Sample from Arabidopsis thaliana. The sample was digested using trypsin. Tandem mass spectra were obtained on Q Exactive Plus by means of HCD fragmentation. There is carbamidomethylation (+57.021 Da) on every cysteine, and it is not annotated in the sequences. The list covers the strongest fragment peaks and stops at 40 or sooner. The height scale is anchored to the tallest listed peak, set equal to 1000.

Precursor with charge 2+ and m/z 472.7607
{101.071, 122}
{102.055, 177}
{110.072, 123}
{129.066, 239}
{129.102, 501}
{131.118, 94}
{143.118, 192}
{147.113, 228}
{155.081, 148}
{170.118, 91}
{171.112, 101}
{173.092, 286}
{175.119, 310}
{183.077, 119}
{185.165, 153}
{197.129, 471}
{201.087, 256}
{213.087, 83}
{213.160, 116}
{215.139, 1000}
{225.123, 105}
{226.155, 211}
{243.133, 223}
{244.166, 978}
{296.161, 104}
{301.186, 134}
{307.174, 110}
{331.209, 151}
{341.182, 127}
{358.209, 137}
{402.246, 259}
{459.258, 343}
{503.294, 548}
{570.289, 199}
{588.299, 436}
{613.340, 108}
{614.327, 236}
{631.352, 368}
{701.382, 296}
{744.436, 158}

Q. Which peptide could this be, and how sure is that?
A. EALQTAGVR - very strong, 99%

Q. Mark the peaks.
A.
503.29  y5
631.35  y6
175.12  y1
173.09  a2
402.25  y4
201.09  b2
614.33  y6-NH3
102.06  a1
744.44  y7
331.21  y3
101.07  immonium Q
183.08  b2-H2O
307.17  y6-H2O++
613.34  y6-H2O
296.16  b3-H2O

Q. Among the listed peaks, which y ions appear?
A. y1, y3, y4, y5, y6 and y7.

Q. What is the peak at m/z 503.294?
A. It is y5 at m/z 503.294: the last 5 residues (TAGVR), charge 1+.